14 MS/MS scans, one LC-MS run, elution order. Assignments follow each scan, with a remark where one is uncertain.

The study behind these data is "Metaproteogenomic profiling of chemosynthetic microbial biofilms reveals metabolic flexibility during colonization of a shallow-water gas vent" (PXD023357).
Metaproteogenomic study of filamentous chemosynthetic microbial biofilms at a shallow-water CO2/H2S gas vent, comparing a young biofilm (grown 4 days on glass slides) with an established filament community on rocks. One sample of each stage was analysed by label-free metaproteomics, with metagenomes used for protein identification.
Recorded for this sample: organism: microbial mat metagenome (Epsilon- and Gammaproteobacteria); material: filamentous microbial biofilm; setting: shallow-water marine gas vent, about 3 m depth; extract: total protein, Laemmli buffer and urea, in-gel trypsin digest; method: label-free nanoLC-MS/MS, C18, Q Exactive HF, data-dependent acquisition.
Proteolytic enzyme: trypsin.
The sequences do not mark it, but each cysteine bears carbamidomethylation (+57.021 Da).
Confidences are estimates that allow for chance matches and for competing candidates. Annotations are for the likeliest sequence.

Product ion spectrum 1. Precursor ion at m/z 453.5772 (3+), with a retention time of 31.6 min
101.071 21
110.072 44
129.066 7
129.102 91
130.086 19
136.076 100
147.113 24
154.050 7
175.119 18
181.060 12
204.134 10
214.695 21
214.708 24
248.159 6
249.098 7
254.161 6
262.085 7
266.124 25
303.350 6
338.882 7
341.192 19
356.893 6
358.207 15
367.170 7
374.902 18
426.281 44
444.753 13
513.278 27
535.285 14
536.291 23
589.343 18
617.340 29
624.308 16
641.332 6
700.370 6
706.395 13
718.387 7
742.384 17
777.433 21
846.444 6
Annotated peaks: 147.113 is y1, 248.159 is y2, 513.278 is y4, 641.332 is y5, 742.384 is y6, 254.161 is b2, 341.192 is b3, 617.340 is b5, 718.387 is b6, 846.444 is b7, 129.102 is y1-H2O, 130.086 is y1-NH3, 358.207 is y3-H2O, 624.308 is y5-NH3, 700.370 is b6-H2O, 589.343 is a5, 266.124 is internal QH, 367.170 is internal TQH, 101.071 is immonium Q, 110.072 is immonium H, 136.076 is immonium Y
Interpretation: RPSLYTQHQTK (prob. 99%)

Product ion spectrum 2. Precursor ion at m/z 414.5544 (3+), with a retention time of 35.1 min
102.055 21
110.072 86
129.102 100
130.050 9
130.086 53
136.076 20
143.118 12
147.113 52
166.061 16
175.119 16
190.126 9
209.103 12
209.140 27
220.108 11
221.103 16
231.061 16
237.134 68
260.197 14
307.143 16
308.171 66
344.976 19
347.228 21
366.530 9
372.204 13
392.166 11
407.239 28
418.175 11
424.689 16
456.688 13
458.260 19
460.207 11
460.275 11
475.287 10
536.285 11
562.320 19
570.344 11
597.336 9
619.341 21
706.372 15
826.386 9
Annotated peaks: 147.113 is y1, 260.197 is y2, 347.228 is y3, 475.287 is y4, 562.320 is y5, 619.341 is y6, 706.372 is y7, 237.134 is b2, 308.171 is b3, 407.239 is b4, 536.285 is b5, 129.102 is y1-H2O, 130.086 is y1-NH3, 458.260 is y4-NH3, 209.140 is a2, 209.103 is internal HA, 102.055 is immonium E, 110.072 is immonium H
Interpretation: VHAVESGSQSLK (prob. 99%)

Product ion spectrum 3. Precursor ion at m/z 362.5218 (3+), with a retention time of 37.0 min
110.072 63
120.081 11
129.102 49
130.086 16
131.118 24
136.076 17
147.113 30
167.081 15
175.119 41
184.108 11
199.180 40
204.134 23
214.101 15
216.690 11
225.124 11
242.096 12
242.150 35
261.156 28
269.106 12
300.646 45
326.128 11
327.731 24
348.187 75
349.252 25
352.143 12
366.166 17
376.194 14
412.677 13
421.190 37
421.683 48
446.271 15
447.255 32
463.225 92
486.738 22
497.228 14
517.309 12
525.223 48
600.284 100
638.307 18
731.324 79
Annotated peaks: 175.119 is y1, 376.194 is y3, 463.225 is y4, 600.284 is y5, 300.646 is y5++, 731.324 is y6, 366.166 is y6++, 486.738 is y8++, 421.190 is y7-H2O++, 421.683 is y7-NH3++, 199.180 is a2, 242.150 is internal LQ, 269.106 is internal MH, 110.072 is immonium H
Interpretation: ILQMHSNSR (prob. 98%)

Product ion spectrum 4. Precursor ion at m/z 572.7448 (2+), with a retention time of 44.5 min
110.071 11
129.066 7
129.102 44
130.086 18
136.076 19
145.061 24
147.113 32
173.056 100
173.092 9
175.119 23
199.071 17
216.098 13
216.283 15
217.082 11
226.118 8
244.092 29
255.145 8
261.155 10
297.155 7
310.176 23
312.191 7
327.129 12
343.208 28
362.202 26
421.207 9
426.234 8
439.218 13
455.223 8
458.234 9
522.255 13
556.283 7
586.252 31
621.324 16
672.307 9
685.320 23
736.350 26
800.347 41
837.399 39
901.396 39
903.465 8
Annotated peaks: 147.113 is y1, 310.176 is y2, 439.218 is y3, 586.252 is y4, 685.320 is y5, 800.347 is y6, 901.396 is y7, 173.056 is b2, 244.092 is b3, 129.102 is y1-H2O, 130.086 is y1-NH3, 421.207 is y3-H2O, 522.255 is y4-CH4SO, 621.324 is y5-CH4SO, 736.350 is y6-CH4SO, 837.399 is y7-CH4SO, 327.129 is b4-H2O, 145.061 is a2, 216.098 is a3, 129.066 is internal GA, 173.092 is internal AT, 199.071 is internal TD-H2O, 217.082 is internal TD, 136.076 is immonium Y
Interpretation: DGATDVM[Oxidation]EYK (prob. 99%)

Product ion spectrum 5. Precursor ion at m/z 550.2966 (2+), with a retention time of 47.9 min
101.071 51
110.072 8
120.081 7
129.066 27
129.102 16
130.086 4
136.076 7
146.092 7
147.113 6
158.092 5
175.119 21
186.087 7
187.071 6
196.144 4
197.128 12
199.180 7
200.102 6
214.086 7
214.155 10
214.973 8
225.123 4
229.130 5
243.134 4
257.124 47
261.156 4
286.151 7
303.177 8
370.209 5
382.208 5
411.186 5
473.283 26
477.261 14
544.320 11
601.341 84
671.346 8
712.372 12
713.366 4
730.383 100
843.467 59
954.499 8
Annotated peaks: 175.119 is y1, 303.177 is y2, 473.283 is y4, 544.320 is y5, 601.341 is y6, 730.383 is y7, 843.467 is y8, 129.066 is b2, 257.124 is b3, 370.209 is b4, 158.092 is y1-NH3, 286.151 is y2-NH3, 712.372 is y7-H2O, 954.499 is y9-NH3, 477.261 is y9-H2O++, 101.071 is a2, 229.130 is a3, 186.087 is internal GAG, 187.071 is internal EG, 200.102 is internal AQ, 225.123 is internal IE-H2O, 243.134 is internal IE
Interpretation: GAQIEGAGIQR (prob. 99%)

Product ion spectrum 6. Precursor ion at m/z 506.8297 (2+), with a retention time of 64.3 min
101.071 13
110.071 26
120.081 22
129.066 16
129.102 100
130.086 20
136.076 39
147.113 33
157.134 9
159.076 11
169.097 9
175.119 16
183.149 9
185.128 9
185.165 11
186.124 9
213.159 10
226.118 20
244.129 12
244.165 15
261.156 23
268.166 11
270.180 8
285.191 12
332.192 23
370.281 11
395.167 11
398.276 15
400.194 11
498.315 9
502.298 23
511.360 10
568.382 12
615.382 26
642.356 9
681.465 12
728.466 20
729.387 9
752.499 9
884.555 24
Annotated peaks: 147.113 is y1, 261.156 is y2, 332.192 is y3, 502.298 is y5, 615.382 is y6, 728.466 is y7, 884.555 is y9, 186.124 is b2, 285.191 is b3, 398.276 is b4, 511.360 is b5, 568.382 is b6, 681.465 is b7, 752.499 is b8, 129.102 is y1-H2O, 130.086 is y1-NH3, 244.129 is y2-NH3, 169.097 is b2-NH3, 268.166 is b3-NH3, 370.281 is a4, 498.315 is precursor-NH3++, 157.134 is internal IA-CO, 185.128 is internal IA, 185.165 is internal VI-CO, 213.159 is internal VI, 270.180 is internal GVI
Interpretation: KGVILGIANK (prob. 99%)

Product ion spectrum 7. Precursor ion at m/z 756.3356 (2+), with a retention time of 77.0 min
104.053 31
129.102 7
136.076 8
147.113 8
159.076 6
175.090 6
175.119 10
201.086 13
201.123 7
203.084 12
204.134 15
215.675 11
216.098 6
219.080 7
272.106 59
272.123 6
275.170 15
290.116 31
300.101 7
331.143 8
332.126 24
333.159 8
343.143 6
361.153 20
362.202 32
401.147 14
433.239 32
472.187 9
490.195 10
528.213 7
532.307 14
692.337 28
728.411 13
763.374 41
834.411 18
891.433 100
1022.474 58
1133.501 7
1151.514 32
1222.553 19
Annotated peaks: 147.113 is y1, 204.134 is y2, 275.170 is y3, 362.202 is y4, 433.239 is y5, 532.307 is y6, 692.337 is y7, 763.374 is y8, 834.411 is y9, 891.433 is y10, 1022.474 is y11, 1151.514 is y12, 1222.553 is y13, 159.076 is b2, 290.116 is b3, 361.153 is b4, 490.195 is b5, 129.102 is y1-H2O, 1133.501 is y12-H2O, 272.106 is b3-H2O, 343.143 is b4-H2O, 472.187 is b5-H2O, 333.159 is a4, 175.090 is internal MA-CO, 201.086 is internal AE, 203.084 is internal MA, 216.098 is internal SAG, 219.080 is internal SM, 331.143 is internal ACV, 332.126 is internal MAE, 104.053 is immonium M
Interpretation: ASMAEMGAACVASAGK (prob. 99%)

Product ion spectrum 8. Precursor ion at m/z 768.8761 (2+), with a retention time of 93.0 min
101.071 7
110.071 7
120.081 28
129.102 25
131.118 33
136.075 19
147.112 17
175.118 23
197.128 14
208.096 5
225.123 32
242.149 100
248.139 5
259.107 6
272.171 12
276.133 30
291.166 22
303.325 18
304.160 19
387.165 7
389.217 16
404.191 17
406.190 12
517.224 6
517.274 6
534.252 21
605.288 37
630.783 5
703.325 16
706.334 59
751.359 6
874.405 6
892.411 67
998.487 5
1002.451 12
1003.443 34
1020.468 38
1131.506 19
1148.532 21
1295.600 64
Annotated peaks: 147.112 is y1, 291.166 is y3, 406.190 is y4, 534.252 is y5, 605.288 is y6, 706.334 is y7, 892.411 is y8, 1020.468 is y9, 1148.532 is y10, 1295.600 is y11, 242.149 is b2, 389.217 is b3, 517.274 is b4, 129.102 is y1-H2O, 517.224 is y5-NH3, 874.405 is y8-H2O, 1002.451 is y9-H2O, 1003.443 is y9-NH3, 1131.506 is y10-NH3, 703.325 is y12-H2O++, 225.123 is b2-NH3, 248.139 is internal QF-CO, 276.133 is internal QF, 404.191 is internal QFQ, 101.071 is immonium Q, 120.081 is immonium F
Interpretation: LQFQQWTAQDGSK (prob. 99%)

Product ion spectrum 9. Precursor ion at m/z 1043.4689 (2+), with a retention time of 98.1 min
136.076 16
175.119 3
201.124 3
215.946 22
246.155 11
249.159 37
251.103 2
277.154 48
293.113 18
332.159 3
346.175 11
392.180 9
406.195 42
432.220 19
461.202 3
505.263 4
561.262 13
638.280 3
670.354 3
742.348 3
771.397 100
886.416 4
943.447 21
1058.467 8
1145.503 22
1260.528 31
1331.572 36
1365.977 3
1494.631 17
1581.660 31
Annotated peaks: 175.119 is y1, 246.155 is y2, 432.220 is y4, 561.262 is y5, 771.397 is y7, 886.416 is y8, 943.447 is y9, 1058.467 is y10, 1145.503 is y11, 1260.528 is y12, 1331.572 is y13, 1494.631 is y14, 1581.660 is y15, 277.154 is b2, 406.195 is b3, 505.263 is b4, 249.159 is a2, 251.103 is internal SY, 293.113 is internal YE, 392.180 is internal YEV, 136.076 is immonium Y
Interpretation: LYEVSYADSDGDPIEGEAR (prob. 99%)

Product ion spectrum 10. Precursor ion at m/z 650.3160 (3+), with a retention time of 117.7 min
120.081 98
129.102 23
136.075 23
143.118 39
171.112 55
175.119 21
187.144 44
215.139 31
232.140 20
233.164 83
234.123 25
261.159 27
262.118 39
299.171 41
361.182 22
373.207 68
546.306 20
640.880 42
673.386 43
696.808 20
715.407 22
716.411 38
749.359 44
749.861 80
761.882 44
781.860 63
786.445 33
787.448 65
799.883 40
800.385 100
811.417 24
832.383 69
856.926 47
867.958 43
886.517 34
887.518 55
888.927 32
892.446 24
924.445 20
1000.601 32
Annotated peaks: 373.207 is y3, 673.386 is y6, 261.159 is b2, 129.102 is y1-H2O, 233.164 is a2, 120.081 is immonium F, 136.075 is immonium Y
Interpretation: LFNFDYTM[Oxidation]EVATKPEK (prob. 60%)

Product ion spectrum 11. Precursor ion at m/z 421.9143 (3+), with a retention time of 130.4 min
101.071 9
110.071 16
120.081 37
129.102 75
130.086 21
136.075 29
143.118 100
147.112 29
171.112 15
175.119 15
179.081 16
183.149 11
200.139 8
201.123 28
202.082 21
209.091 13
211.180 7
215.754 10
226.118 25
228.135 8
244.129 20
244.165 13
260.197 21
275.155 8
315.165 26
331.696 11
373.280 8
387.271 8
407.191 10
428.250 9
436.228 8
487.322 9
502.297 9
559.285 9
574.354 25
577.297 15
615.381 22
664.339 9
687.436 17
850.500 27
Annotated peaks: 147.112 is y1, 260.197 is y2, 373.280 is y3, 487.322 is y4, 244.165 is y4++, 574.354 is y5, 687.436 is y6, 850.500 is y7, 171.112 is b2, 577.297 is b5, 129.102 is y1-H2O, 130.086 is y1-NH3, 559.285 is b5-H2O, 143.118 is a2, 200.139 is internal NI-CO, 201.123 is internal LS, 202.082 is internal SN, 228.135 is internal NI, 244.129 is internal DK, 315.165 is internal LSN, 407.191 is internal DKY, 428.250 is internal LSNI, 136.075 is immonium Y
Interpretation: GLDKYLSNIIK (prob. 50%); alternatively GLDKYLSNLIK (prob. 50%)

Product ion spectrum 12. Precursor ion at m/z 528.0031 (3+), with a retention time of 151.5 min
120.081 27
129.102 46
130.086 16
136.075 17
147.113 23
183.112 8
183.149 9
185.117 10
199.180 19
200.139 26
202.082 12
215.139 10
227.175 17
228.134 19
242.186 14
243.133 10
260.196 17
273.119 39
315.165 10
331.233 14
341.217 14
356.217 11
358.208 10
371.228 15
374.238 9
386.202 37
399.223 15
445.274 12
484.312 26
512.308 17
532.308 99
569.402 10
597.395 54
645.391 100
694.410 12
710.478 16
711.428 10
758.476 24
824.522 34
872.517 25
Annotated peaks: 147.113 is y1, 260.196 is y2, 331.233 is y3, 445.274 is y4, 532.308 is y5, 645.391 is y6, 758.476 is y7, 872.517 is y8, 242.186 is b2, 371.228 is b3, 484.312 is b4, 597.395 is b5, 710.478 is b6, 824.522 is b7, 129.102 is y1-H2O, 130.086 is y1-NH3, 569.402 is a5, 199.180 is internal IL-CO, 200.139 is internal IN-CO, 202.082 is internal SN, 215.139 is internal EI-CO, 227.175 is internal IL, 228.134 is internal IN, 243.133 is internal EI, 273.119 is internal SNA, 315.165 is internal LSN, 341.217 is internal LIN, 356.217 is internal EIL, 386.202 is internal LSNA
Interpretation: LKEILINLLSNAIK (prob. 50%); alternatively IKEILINLLSNAIK (prob. 50%)

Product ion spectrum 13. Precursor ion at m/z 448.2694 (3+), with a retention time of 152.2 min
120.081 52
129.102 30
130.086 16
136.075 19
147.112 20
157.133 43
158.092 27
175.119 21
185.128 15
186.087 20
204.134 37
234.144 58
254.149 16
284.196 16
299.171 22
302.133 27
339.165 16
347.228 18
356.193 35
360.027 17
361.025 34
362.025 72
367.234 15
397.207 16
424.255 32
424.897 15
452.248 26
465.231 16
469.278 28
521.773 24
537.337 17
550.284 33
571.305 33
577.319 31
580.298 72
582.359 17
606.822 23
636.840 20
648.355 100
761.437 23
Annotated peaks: 147.112 is y1, 234.144 is y2, 347.228 is y3, 577.319 is y5, 648.355 is y6, 761.437 is y7, 186.087 is b2, 299.171 is b3, 356.193 is b4, 469.278 is b5, 582.359 is b6, 129.102 is y1-H2O, 130.086 is y1-NH3, 339.165 is b4-NH3, 452.248 is b5-NH3, 158.092 is a2, 284.196 is internal LGL, 302.133 is internal AET
Interpretation: NALGLLIAETISK (prob. 99%)

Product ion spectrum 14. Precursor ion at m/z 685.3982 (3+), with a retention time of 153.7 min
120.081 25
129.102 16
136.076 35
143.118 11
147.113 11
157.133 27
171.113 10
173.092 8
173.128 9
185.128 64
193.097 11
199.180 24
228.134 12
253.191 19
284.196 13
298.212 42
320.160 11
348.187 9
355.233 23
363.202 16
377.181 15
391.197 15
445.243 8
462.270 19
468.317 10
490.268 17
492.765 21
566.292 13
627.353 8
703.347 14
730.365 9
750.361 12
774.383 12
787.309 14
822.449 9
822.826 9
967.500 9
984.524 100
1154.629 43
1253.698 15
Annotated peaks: 147.113 is y1, 348.187 is y3, 566.292 is y5, 703.347 is y6, 774.383 is y7, 984.524 is y9, 492.765 is y9++, 1154.629 is y11, 1253.698 is y12, 627.353 is y12++, 822.449 is y16++, 185.128 is b2, 298.212 is b3, 468.317 is b5, 129.102 is y1-H2O, 967.500 is y9-NH3, 157.133 is a2, 143.118 is internal IG-CO, 171.113 is internal IG, 228.134 is internal GLG, 284.196 is internal IIG, 320.160 is internal GYV, 355.233 is internal AIIG, 377.181 is internal GYVG, 391.197 is internal GLGY, 120.081 is immonium F, 136.076 is immonium Y
Interpretation: IAIIGLGYVGLPLAHAFSNK (prob. 99%)